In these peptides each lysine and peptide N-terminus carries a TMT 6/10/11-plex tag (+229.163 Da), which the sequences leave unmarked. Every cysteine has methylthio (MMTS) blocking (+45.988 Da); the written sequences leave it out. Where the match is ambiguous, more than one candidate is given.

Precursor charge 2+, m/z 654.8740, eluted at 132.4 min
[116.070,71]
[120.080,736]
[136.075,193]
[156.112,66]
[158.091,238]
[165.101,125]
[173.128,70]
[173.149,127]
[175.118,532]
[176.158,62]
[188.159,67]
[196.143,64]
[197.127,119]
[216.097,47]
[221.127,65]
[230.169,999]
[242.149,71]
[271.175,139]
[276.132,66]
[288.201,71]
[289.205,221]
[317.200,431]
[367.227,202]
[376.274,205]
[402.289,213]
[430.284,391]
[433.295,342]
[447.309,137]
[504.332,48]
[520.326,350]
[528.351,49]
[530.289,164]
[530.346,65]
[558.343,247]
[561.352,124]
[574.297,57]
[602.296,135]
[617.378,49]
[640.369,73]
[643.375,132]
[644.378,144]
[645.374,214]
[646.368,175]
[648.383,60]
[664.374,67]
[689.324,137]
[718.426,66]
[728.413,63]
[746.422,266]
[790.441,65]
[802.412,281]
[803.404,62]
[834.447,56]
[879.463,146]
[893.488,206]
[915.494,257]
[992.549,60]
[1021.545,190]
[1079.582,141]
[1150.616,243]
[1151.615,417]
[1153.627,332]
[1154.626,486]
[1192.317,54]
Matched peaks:
y1: 175.118
y2: 288.201
y5: 664.374
y7: 879.463
y8: 992.549
b1: 317.200
b2: 430.284
b3: 558.343
b4: 645.374
b5: 746.422
b6: 893.488
b7: 1021.545
y1-17: 158.091
y2-17: 271.175
b5-18: 728.413
a1: 289.205
a2: 402.289
a3: 530.346
a4: 617.378
a5: 718.426
imm. F: 120.080
intact tag: 230.169
Leading candidate: SLQSTFQLR
Estimated confidence: 0.99
Chemical formula: C55[13C]4H98N15[15N]O17 | Monoisotopic mass: 1307.7400 Da | Intensity explained: 48% | Bond coverage: 8 of 8 | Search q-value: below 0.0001 | From protein: Sarcolemmal membrane-associated protein (Slmap, P0C219) | Position in protein: 660-668 | Protein's organism: Rattus norvegicus | Precursor neutral mass: 1307.733 Da | Residues whose order the peaks leave open: none

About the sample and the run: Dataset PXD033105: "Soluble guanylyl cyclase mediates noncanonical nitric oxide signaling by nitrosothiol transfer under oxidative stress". Species in the dataset: Mus musculus and Rattus norvegicus. The protein sample was treated with trypsin for digestion. The mass spectrometer was Q Exactive HF.